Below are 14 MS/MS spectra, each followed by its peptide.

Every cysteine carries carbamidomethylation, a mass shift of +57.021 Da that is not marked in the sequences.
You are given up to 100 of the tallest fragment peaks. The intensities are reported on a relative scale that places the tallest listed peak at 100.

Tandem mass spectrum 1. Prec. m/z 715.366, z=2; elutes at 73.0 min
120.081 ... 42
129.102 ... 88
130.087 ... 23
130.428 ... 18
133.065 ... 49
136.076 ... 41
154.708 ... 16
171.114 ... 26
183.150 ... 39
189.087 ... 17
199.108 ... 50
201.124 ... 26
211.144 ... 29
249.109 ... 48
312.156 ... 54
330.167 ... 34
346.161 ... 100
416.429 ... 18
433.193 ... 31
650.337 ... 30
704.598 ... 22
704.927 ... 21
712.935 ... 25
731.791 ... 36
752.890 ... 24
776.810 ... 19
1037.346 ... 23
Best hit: DTLVAAAQNISPTE (confidence 90%)
Identified fragments: 189.087 -> a2+ | 249.109 -> y2+ | 312.156 -> b3-H2O+ | 330.167 -> b3+ | 346.161 -> y3+ | 433.193 -> y4+

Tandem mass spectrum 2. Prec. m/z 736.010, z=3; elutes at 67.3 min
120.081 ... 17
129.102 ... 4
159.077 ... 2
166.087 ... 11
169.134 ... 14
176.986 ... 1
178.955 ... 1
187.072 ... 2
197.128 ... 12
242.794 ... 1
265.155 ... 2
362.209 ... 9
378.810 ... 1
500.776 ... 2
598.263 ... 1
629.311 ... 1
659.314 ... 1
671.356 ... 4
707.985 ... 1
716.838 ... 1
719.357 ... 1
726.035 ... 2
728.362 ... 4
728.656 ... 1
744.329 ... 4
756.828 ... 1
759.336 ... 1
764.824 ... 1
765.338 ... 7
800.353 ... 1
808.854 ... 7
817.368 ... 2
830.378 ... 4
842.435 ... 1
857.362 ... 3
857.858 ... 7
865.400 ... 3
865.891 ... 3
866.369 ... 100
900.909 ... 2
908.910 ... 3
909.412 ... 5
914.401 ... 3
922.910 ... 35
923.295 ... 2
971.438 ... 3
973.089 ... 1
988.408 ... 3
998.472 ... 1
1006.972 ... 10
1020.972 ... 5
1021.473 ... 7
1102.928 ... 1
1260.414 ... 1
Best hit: DAATRNDSNAQRNDSDLPVF (confidence 90%)
Identified fragments: 120.081 -> immonium F | 159.077 -> a2+ | 166.087 -> y1+ | 169.134 -> int(PV-CO) | 187.072 -> b2+ | 197.128 -> int(PV) | 265.155 -> y2+ | 362.209 -> y3+ | 744.329 -> b7+ | 756.828 -> b14-NH3++ | 765.338 -> b14++ | 808.854 -> b15++ | 857.362 -> b16-H2O++ | 857.858 -> b16-NH3++ | 866.369 -> b16++ | 914.401 -> b17-NH3++ | 922.910 -> b17++ | 971.438 -> b18++ | 1020.972 -> b19++ | 1021.473 -> b19++ M+1

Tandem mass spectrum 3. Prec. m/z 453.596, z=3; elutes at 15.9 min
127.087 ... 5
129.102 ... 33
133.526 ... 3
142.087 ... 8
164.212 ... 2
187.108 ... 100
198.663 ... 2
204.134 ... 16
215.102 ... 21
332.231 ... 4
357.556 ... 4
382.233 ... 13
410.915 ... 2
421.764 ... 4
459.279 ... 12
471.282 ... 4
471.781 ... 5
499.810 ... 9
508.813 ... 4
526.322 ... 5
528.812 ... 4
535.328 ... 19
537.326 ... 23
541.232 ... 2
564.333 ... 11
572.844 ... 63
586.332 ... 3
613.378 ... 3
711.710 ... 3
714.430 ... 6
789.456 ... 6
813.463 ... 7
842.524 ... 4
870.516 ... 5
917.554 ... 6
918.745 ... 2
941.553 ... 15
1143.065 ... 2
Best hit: DVAGVKTRAEKKG (confidence 99%)
Identified fragments: 187.108 -> a2+ | 204.134 -> y2+ | 215.102 -> b2+ | 332.231 -> y3+ | 382.233 -> y11+++ | 459.279 -> y8++ | 499.810 -> y9-H2O++ | 508.813 -> y9++ | 528.812 -> y10-NH3++ | 537.326 -> y10++ | 564.333 -> y11-NH3++ | 572.844 -> y11++ | 613.378 -> y12-H2O++ | 789.456 -> y7+ | 917.554 -> y8+

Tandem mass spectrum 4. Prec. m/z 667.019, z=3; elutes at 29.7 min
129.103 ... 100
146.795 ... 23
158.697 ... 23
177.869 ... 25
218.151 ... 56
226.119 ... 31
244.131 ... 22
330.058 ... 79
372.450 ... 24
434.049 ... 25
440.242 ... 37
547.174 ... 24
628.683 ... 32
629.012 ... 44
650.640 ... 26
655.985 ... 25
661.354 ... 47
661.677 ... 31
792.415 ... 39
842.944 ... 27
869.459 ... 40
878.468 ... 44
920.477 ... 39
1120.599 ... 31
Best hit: DKAKEIGHSIQDKTTEAK (confidence 90%)
Identified fragments: 129.103 -> y1-H2O+ | 218.151 -> y2+ | 226.119 -> b2-H2O+ | 244.131 -> b2+ | 440.242 -> b8++ | 628.683 -> y17+++ | 629.012 -> y17+++ M+1 | 661.354 -> precursor-NH3+++ | 792.415 -> y7+ | 842.944 -> y15++ | 869.459 -> y16-H2O++ | 878.468 -> y16++ | 920.477 -> y8+ | 1120.599 -> y10+

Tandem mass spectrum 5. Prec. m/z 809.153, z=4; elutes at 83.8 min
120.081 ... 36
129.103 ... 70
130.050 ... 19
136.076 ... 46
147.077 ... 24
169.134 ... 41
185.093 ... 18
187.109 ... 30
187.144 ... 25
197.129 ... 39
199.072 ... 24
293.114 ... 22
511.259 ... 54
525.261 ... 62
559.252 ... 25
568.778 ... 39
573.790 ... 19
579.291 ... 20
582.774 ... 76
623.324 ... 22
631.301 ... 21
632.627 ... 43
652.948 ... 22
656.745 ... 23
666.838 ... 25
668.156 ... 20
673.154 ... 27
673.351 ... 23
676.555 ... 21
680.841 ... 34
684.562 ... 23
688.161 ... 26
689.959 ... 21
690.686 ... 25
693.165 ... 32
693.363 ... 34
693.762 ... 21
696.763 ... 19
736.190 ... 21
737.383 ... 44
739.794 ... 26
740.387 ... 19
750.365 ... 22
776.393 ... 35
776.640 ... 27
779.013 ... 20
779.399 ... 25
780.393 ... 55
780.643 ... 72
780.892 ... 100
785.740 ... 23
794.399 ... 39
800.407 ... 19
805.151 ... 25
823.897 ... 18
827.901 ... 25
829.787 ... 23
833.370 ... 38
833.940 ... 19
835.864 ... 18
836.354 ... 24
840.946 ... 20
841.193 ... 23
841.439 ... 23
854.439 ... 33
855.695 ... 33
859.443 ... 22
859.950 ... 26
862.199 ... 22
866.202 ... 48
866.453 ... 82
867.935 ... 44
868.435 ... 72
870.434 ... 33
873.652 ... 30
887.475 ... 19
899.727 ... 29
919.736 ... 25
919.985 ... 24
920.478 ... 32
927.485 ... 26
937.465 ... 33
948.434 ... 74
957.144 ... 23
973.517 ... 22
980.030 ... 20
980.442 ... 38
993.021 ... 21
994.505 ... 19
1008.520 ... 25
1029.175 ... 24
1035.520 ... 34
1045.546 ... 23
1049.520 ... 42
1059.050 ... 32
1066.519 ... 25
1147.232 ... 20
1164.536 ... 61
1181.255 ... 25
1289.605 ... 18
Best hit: DPQKRGSEEHPVINFPLATHFSYKYESG (confidence 90%)
Identified fragments: 120.081 -> immonium F | 136.076 -> immonium Y | 185.093 -> a2+ | 559.252 -> y9++ | 582.774 -> b10++ | 631.301 -> b11++ | 680.841 -> b12++ | 690.686 -> y18+++ | 737.383 -> b13++ | 750.365 -> y13++ | 780.393 -> y27++++ | 780.643 -> y27++++ M+1 | 780.892 -> y27++++ M+2 | 794.399 -> b14++ | 823.897 -> y14++ | 833.370 -> y7+ | 867.935 -> b15++ | 868.435 -> b15++ M+1 | 937.465 -> y16++ | 980.442 -> y8+ | 1008.520 -> b18++ | 1035.520 -> y18++ | 1059.050 -> b19++ | 1164.536 -> b10+

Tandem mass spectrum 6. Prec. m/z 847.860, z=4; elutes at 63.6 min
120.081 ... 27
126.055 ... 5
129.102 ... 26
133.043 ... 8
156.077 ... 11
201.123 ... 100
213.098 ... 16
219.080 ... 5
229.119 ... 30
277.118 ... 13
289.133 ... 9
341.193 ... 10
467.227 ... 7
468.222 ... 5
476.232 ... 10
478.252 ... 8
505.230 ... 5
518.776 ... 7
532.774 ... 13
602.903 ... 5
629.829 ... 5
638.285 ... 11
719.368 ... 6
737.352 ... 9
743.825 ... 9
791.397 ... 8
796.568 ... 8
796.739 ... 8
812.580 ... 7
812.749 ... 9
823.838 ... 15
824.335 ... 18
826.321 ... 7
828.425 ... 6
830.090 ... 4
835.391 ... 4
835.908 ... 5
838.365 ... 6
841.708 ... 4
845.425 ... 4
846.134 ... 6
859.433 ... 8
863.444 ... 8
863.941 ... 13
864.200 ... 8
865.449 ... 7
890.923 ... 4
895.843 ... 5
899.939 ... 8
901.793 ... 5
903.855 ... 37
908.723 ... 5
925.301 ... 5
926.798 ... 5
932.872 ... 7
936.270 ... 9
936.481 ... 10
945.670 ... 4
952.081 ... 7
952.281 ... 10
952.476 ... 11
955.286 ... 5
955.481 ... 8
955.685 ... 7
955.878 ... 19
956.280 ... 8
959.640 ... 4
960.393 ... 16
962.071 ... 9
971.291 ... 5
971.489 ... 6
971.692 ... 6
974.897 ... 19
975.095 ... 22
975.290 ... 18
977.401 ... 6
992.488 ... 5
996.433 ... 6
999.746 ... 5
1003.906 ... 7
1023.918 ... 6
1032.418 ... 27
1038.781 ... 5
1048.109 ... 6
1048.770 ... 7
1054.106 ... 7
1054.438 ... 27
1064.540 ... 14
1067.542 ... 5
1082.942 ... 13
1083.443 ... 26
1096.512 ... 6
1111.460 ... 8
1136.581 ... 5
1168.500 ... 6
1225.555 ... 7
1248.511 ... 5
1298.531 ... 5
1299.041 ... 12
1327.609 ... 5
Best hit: DIFECKTCGLTGSLCCCTECAKVCHKGH (confidence 99%)
Identified fragments: 120.081 -> immonium F | 133.043 -> immonium C(cam) | 156.077 -> y1+ | 201.123 -> a2+ | 213.098 -> y2+ | 229.119 -> b2+ | 277.118 -> int(FE) | 289.133 -> int(CK) | 341.193 -> y3+ | 478.252 -> y4+ | 505.230 -> b4+ | 602.903 -> y14+++ | 638.285 -> y5+ | 737.352 -> y6+ | 743.825 -> y12++ | 823.838 -> y13++ | 824.335 -> y13++ M+1 | 865.449 -> y7+ | 903.855 -> y14++ | 908.723 -> y23+++ | 936.481 -> y8+ | 960.393 -> y15++ | 962.071 -> y24+++ | 1003.906 -> y16++ | 1023.918 -> y17-NH3++ | 1032.418 -> y17++ | 1054.106 -> y26+++ | 1054.438 -> b8+ | 1082.942 -> y18++ | 1083.443 -> y18++ M+1 | 1096.512 -> y9+ | 1111.460 -> b9+ | 1225.555 -> y10+ | 1298.531 -> y22++ | 1299.041 -> y22++ M+1

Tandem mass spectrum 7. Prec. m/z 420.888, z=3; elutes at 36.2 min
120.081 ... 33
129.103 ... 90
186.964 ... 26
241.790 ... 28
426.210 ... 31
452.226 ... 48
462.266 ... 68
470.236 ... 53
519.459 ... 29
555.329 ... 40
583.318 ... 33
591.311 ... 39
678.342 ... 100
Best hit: DRPTLSESRTV (confidence 90%)
Identified fragments: 452.226 -> b4-H2O+ | 462.266 -> y4+ | 470.236 -> b4+ | 583.318 -> b5+ | 591.311 -> y5+ | 678.342 -> y6+

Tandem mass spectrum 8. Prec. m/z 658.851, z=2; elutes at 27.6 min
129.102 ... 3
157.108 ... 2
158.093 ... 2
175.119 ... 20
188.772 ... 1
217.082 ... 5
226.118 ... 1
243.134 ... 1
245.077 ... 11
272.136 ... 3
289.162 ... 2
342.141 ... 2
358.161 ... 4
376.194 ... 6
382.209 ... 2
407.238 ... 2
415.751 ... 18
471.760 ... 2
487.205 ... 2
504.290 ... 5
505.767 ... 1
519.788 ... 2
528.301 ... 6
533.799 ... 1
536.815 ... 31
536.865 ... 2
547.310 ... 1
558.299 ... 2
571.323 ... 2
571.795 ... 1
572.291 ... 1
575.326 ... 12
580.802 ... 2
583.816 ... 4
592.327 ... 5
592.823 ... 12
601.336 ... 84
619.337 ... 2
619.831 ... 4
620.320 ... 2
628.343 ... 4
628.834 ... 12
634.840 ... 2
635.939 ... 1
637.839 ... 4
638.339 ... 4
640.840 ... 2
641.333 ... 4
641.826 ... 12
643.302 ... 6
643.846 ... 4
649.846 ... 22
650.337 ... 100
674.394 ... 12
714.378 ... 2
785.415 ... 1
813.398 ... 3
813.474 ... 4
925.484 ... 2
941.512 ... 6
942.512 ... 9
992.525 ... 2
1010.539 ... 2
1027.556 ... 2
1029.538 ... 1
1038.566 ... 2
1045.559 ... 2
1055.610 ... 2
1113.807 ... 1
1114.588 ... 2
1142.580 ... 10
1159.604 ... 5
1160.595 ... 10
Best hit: DELERVAKSNR (confidence 99%)
Identified fragments: 157.108 -> y1-H2O+ | 158.093 -> y1-NH3+ | 175.119 -> y1+ | 217.082 -> a2+ | 243.134 -> int(EL) | 245.077 -> b2+ | 272.136 -> y2-NH3+ | 289.162 -> y2+ | 358.161 -> b3+ | 376.194 -> y3+ | 407.238 -> y7-NH3++ | 415.751 -> y7++ | 471.760 -> y8-NH3++ | 487.205 -> b4+ | 504.290 -> y4+ | 505.767 -> b9-H2O++ | 528.301 -> y9-NH3++ | 536.815 -> y9++ | 558.299 -> y5-NH3+ | 571.795 -> b10++ | 575.326 -> y5+ | 592.327 -> y10-H2O++ | 592.823 -> y10-NH3++ | 601.336 -> y10++ | 643.302 -> b5+ | 649.846 -> precursor-H2O++ | 650.337 -> precursor-NH3++ | 674.394 -> y6+ | 813.474 -> y7-NH3+ | 941.512 -> b8+ | 942.512 -> y8-NH3+ | 1114.588 -> a10+ | 1142.580 -> b10+

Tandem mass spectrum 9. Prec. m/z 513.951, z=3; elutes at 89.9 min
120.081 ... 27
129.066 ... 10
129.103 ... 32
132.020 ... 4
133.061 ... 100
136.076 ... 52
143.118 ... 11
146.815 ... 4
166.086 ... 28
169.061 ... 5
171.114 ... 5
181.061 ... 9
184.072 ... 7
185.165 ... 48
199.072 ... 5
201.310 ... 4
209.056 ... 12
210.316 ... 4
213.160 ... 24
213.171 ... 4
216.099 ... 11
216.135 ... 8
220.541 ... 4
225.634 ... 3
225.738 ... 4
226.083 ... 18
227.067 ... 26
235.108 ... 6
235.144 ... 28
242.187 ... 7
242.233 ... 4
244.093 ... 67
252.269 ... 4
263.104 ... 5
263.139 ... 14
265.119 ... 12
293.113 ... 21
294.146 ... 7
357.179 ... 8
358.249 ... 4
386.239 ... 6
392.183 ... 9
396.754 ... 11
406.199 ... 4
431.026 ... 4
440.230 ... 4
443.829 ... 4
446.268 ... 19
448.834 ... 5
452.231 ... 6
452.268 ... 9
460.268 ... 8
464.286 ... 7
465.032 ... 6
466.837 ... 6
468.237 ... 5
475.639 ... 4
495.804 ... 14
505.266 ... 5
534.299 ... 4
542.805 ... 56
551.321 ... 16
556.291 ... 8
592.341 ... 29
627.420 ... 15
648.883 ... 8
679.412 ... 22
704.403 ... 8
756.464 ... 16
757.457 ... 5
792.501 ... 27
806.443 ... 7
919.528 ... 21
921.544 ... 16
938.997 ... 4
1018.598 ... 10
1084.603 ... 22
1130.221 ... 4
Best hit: DQLVYELKSKGIF (confidence 99%)
Identified fragments: 120.081 -> immonium F | 136.076 -> immonium Y | 143.118 -> int(GI-CO) | 166.086 -> y1+ | 171.114 -> int(GI) | 185.165 -> int(LV-CO) | 213.160 -> int(LV) | 216.099 -> a2+ | 216.135 -> int(KS) | 226.083 -> b2-H2O+ | 227.067 -> b2-NH3+ | 235.144 -> int(VY-CO) | 242.187 -> int(LK) | 244.093 -> b2+ | 263.139 -> int(VY) | 265.119 -> int(YE-CO) | 293.113 -> int(YE) | 357.179 -> b3+ | 386.239 -> int(SKGI) | 392.183 -> int(VYE) | 396.754 -> y7++ | 406.199 -> int(YEL) | 452.268 -> y8-H2O++ | 464.286 -> y4+ | 505.266 -> int(LVYE) | 534.299 -> y5-NH3+ | 542.805 -> y9++ | 551.321 -> y5+ | 592.341 -> y10++ | 648.883 -> y11++ | 679.412 -> y6+ | 704.403 -> y12-NH3++ | 792.501 -> y7+ | 921.544 -> y8+ | 1084.603 -> y9+

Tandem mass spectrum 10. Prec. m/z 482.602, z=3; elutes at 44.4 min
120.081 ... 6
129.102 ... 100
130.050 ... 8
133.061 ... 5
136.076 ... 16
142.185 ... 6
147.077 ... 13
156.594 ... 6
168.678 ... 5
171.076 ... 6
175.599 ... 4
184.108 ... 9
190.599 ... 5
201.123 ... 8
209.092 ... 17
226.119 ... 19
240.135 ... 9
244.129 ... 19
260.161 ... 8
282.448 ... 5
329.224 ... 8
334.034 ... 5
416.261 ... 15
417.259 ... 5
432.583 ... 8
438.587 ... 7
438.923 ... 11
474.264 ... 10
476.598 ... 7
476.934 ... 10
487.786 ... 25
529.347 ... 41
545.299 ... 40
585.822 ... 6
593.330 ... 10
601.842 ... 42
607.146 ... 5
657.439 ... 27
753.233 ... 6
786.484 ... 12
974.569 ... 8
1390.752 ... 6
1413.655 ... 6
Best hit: DKIDSTEKLRLQ (confidence 99%)
Identified fragments: 130.050 -> y1-NH3+ | 147.077 -> y1+ | 226.119 -> b2-H2O+ | 244.129 -> b2+ | 260.161 -> y2+ | 329.224 -> y5++ | 416.261 -> y3+ | 476.598 -> precursor-H2O+++ | 476.934 -> precursor-NH3+++ | 487.786 -> y8++ | 529.347 -> y4+ | 545.299 -> y9++ | 593.330 -> y10-NH3++ | 601.842 -> y10++ | 657.439 -> y5+ | 786.484 -> y6+ | 974.569 -> y8+

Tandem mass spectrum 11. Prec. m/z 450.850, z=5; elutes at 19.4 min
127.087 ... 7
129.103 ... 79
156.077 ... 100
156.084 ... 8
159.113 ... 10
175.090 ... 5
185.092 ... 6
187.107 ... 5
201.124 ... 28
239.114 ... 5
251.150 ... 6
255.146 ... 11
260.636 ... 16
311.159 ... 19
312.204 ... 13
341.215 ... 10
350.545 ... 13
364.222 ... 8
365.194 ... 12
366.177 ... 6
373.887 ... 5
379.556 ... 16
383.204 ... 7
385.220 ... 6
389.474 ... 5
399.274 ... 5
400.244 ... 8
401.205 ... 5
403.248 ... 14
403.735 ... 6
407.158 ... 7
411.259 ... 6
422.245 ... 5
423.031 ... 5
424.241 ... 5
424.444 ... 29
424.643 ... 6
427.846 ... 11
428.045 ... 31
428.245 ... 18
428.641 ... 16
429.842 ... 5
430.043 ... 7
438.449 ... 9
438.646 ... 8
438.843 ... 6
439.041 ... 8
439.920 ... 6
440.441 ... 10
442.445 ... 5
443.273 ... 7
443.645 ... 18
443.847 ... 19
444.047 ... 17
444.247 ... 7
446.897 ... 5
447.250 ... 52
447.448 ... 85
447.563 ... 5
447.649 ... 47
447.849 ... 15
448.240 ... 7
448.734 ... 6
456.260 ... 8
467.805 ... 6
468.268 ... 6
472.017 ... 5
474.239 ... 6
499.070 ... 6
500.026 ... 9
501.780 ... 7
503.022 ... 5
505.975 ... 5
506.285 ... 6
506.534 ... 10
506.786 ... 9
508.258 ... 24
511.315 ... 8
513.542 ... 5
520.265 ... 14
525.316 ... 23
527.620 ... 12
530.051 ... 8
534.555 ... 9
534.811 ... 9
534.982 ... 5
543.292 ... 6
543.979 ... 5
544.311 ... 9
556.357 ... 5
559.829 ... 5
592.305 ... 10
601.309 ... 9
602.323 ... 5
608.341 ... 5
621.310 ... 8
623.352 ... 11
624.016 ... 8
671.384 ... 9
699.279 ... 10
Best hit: DLRTGKKIHSVKEHTHQVH (confidence 99%)
Identified fragments: 156.077 -> y1+ | 159.113 -> int(SV-CO) | 187.107 -> int(SV) | 201.124 -> a2+ | 239.114 -> int(HT) | 251.150 -> int(IH) | 255.146 -> y2+ | 260.636 -> y4++ | 311.159 -> y5++ | 350.545 -> b9+++ | 365.194 -> y3-H2O+ | 366.177 -> y3-NH3+ | 379.556 -> b10+++ | 383.204 -> y3+ | 385.220 -> b3+ | 400.244 -> b7++ | 401.205 -> y10+++ | 427.846 -> y18^5 | 443.273 -> int(RTGK) | 444.247 -> int(SVKE) | 446.897 -> y11+++ | 447.250 -> precursor-H2O^5 | 447.448 -> precursor-NH3^5 | 447.649 -> precursor-NH3^5 M+1 | 447.849 -> precursor-NH3^5 M+2 | 508.258 -> y8++ | 520.265 -> y4+ | 525.316 -> b9++ | 543.292 -> b5+ | 543.979 -> b14+++ | 544.311 -> b14+++ M+1 | 559.829 -> b10-H2O++ | 592.305 -> y10-H2O++ | 601.309 -> y10++ | 621.310 -> y5+ | 623.352 -> b16+++ | 671.384 -> b6+

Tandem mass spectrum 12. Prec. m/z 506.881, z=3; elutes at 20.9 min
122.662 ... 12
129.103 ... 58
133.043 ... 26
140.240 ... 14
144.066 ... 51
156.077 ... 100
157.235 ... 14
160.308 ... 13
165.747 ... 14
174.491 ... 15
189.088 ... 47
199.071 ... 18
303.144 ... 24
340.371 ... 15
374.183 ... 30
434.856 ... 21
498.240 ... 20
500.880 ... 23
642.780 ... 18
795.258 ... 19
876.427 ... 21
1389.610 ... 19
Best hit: DTCEHSSEAKAFH (confidence 90%)
Identified fragments: 133.043 -> immonium C(cam) | 156.077 -> y1+ | 189.088 -> a2+ | 199.071 -> b2-H2O+ | 303.144 -> y2+ | 374.183 -> y3+ | 434.856 -> y11+++ | 498.240 -> y9-H2O++ | 500.880 -> precursor-H2O+++ | 642.780 -> y11-H2O++ | 876.427 -> y8+

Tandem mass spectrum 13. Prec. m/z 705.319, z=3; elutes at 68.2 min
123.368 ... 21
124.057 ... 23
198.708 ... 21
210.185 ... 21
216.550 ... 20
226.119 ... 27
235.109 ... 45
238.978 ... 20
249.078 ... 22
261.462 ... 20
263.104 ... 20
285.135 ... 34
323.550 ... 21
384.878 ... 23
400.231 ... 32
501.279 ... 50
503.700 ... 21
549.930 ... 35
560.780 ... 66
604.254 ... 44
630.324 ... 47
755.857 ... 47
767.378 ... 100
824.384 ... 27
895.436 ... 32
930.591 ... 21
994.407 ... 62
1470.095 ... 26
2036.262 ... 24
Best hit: DFGFHFGGEPQQHETPRGA (confidence 99%)
Identified fragments: 226.119 -> int(PQ) | 235.109 -> a2+ | 263.104 -> b2+ | 285.135 -> int(FH) | 400.231 -> y4+ | 501.279 -> y5+ | 560.780 -> y10++ | 604.254 -> b5+ | 630.324 -> y6+ | 755.857 -> y14++ | 767.378 -> y7+ | 824.384 -> y15++ | 895.436 -> y8+ | 994.407 -> b9+

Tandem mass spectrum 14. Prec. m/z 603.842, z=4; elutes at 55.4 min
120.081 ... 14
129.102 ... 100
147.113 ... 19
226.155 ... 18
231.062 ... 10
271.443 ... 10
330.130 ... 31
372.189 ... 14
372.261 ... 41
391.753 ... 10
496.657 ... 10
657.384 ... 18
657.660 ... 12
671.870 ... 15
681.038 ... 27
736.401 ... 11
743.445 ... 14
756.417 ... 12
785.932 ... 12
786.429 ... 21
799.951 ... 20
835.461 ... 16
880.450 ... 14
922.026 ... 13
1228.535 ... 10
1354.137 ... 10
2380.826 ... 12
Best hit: DDVIKGTLRVGSTVEVKQDPKK (confidence 90%)
Identified fragments: 129.102 -> y1-H2O+ | 147.113 -> y1+ | 231.062 -> b2+ | 330.130 -> b3+ | 372.189 -> int(KQD) | 372.261 -> y3+ | 657.384 -> y18+++ | 671.870 -> b13++ | 681.038 -> b19+++ | 743.445 -> y6+ | 785.932 -> b15++ | 786.429 -> b15++ M+1 | 835.461 -> b16++

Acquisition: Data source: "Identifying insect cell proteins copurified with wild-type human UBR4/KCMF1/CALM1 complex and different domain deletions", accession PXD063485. The sample derives from Trichoplusia ni. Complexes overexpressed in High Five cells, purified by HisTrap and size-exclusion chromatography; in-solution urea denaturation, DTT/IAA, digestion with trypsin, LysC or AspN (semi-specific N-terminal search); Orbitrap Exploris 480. Experimental condition: strain: High Five cells; material: purified recombinant human UBR4/KCMF1/CALM1 complex with copurified insect proteins; extract: HisTrap affinity and size-exclusion purification. Protein digestion was performed with Asp-N. For these measurements the instrument was Orbitrap Exploris 480 and fragmentation was done by HCD.